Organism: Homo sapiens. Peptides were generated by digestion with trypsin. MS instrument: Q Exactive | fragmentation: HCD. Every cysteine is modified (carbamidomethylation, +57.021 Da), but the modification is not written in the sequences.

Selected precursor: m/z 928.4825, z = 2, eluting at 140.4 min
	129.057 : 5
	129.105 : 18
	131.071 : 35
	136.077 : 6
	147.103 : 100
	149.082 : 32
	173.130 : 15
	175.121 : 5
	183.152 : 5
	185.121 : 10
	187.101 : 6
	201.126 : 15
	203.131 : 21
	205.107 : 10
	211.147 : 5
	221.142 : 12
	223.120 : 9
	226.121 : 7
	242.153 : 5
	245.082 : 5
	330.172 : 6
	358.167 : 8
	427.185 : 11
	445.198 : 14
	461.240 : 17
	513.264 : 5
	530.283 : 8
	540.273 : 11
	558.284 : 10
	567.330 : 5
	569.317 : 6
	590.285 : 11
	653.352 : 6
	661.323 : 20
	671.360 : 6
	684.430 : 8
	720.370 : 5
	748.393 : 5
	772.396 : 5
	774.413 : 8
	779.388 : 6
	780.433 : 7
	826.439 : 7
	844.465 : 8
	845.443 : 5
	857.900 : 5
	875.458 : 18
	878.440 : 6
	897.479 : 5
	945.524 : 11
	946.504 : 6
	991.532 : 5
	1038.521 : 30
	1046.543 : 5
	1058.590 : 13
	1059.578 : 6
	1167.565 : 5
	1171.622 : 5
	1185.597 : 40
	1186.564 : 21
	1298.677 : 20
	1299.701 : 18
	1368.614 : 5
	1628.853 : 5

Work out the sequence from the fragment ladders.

A precursor at m/z 928.4825 with charge 2+ means a neutral mass of 1854.950 Da.

y series from the C-terminal end, starting value H2O + H+ (19.018):
y? 461.240: +442.222 = an open gap
y? 590.285: +129.045 = E
y? 661.323: +71.038 = A
y? 774.413: +113.090 = L/I
y? 875.458: +101.045 = T
y? 1038.521: +163.063 = Y
y? 1185.597: +147.076 = F
y? 1298.677: +113.080 = L/I
From the end of the y ladder to the whole peptide (MH+): 557.28 = an open gap

b fragments, read from the N-terminus, starting with one proton (1.007):
b2 201.126: +200.119 = possibly L/I + S, or T + V (order not shown)
b3 330.172: +129.046 = E
b4 445.198: +115.026 = D
b5 558.284: +113.086 = L/I

Sequence with mass gaps: (200.119 Da)EDLLFYTLAE(442.222 Da). Leu and Ile weigh the same, so both are written L.

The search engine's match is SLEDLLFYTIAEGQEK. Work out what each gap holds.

SL accounts for the 200.119 gap (calc. 200.116).
GQEK accounts for the 442.222 gap (calc. 442.218).
Whole peptide: calculated 1854.925 Da, measured 1854.950.

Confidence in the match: 99%
Marked peaks: 129.105 y_1-H2O | 136.077 imm(Y) | 173.130 a_2 | 201.126 b_2 | 330.172 b_3 | 358.167 internal LED | 427.185 b_4-H2O | 445.198 b_4 | 461.240 y_4 | 540.273 b_5-H2O | 558.284 b_5 | 590.285 y_5 | 653.352 b_6-H2O | 661.323 y_6 | 774.413 y_7 | 875.458 y_8 | 1038.521 y_9 | 1185.597 y_10 | 1298.677 y_11